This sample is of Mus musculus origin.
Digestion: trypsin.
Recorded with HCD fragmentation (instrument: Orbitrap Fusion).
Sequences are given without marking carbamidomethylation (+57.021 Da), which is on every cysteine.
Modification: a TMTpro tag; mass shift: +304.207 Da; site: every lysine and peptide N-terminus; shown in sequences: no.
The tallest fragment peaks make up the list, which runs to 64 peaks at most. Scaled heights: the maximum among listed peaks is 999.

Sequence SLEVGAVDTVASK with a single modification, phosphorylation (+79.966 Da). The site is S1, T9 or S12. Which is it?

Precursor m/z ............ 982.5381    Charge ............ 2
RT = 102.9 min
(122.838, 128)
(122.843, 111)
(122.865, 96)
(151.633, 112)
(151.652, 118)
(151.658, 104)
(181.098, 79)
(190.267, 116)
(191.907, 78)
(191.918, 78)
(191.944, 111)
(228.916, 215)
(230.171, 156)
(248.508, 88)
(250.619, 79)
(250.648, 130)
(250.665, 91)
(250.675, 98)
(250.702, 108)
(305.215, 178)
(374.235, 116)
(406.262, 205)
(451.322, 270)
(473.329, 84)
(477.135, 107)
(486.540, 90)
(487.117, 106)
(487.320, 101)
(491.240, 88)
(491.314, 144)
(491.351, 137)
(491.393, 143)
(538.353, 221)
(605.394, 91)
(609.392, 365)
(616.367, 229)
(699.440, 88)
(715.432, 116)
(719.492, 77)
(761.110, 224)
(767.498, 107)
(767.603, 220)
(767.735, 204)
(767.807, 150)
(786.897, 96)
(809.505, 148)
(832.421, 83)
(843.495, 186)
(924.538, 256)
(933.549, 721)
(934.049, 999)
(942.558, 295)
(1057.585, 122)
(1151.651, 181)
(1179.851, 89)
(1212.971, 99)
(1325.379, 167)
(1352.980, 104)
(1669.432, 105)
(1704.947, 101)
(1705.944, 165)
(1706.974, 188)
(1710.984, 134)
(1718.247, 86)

The signal assigned to y5 at 809.505, y6 at 924.538 and y9 at 1151.651 is compatible with S1 and not with T9. Putting the modification on S1 matches y2 at 538.353, y3 at 609.392 and y6 at 924.538; putting it on S12 does not. The modification is assigned to S1: S[Phospho]LEVGAVDTVASK.

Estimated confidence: 99%
Peak labels: 451.322 (y1), 538.353 (y2), 609.392 (y3), 809.505 (y5), 924.538 (y6), 1151.651 (y9), 487.320 (b2-H3PO4), 616.367 (b3-H3PO4), 715.432 (b4-H3PO4), 843.495 (b6-H3PO4), 942.558 (b7-H3PO4), 1057.585 (b8-H3PO4), 933.549 (precursor-H3PO4²⁺), 305.215 (intact tag), 934.049 (precursor-H3PO4²⁺ iso1)